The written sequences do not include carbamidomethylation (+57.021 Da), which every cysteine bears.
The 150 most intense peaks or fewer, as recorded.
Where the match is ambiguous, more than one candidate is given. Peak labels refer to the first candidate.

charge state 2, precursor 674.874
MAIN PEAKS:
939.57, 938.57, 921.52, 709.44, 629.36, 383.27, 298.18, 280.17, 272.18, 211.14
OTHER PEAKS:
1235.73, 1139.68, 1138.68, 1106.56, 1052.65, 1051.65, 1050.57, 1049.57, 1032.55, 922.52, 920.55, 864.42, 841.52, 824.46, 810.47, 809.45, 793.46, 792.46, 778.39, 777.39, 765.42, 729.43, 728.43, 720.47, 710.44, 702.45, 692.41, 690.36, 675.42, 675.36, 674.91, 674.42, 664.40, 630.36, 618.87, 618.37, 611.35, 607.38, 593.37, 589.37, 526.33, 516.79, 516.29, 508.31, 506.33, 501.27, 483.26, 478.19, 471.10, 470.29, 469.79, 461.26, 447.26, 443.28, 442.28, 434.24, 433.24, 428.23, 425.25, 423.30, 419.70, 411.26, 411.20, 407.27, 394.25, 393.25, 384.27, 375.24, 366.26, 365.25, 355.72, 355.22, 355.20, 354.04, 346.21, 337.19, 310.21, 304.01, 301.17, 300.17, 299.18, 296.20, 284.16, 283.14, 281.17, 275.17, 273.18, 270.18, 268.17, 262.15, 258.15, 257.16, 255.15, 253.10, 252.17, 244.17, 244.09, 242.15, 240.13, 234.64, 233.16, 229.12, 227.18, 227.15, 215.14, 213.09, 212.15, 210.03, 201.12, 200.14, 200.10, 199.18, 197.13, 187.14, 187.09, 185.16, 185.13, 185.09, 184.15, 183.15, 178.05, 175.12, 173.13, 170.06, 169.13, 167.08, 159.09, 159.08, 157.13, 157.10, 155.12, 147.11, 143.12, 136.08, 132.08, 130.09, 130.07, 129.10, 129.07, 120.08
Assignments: y1 +R = 175.12, y4 +PGL = 442.28, y7 +PGL = 709.44, y7^2 = 355.22, y8 +D = 824.46, y9 +P = 921.52, y9^2 = 461.26, y10 +Q = 1049.57, b2 +WL = 300.17, b3 +Q = 428.23, y4-NH3 = 425.25, y7-NH3 = 692.41, y10-NH3 = 1032.55, y10-H2O^2 = 516.29, b3-NH3 = 411.20, a2 = 272.18, int PGL = 268.17, immonium W = 159.09, a2 13C = 273.18, b2 13C = 301.17, y7^2 13C = 355.72, y4 13C = 443.28, y10-H2O^2 13C = 516.79, y7 13C = 710.44, y9 13C = 922.52, y10 13C = 1050.57
Hits:
#1 WLQPDPGLPGLR: firm
Modifications: none | Calculated mass: 1347.7299 Da | Explained intensity: 23% | Backbone bonds with an ion: 6 of 11 | Protein: Zona pellucida sperm-binding protein 1 (ZP1, P60852) | Location: 27-38 | Protein's organism: Homo sapiens | Observed mass: 1347.733 Da
Looks chimeric with: LPSIPLVPVSAQK (2+, m/z 674.91): y1 = 147.11, b2 = 211.14, y2 = 275.17, b3 = 298.18, y3 = 346.21, b4 = 411.26, y4 = 433.24, b5 = 508.31, y6 = 629.36, b7 = 720.47, y7 = 728.43, y8 = 841.52, y9 = 938.57, y10 = 1051.65, y11 = 1138.68, y12 = 1235.73

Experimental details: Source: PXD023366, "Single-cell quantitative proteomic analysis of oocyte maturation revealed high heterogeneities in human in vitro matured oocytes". The sample analysed here came from Homo sapiens. Conditions of this sample: material: oocyte (single cell); time: germinal vesicle stage; treatment: none (immature). Proteolysis: trypsin. Mass spectrometer: Q Exactive HF. Fragmentation method: HCD.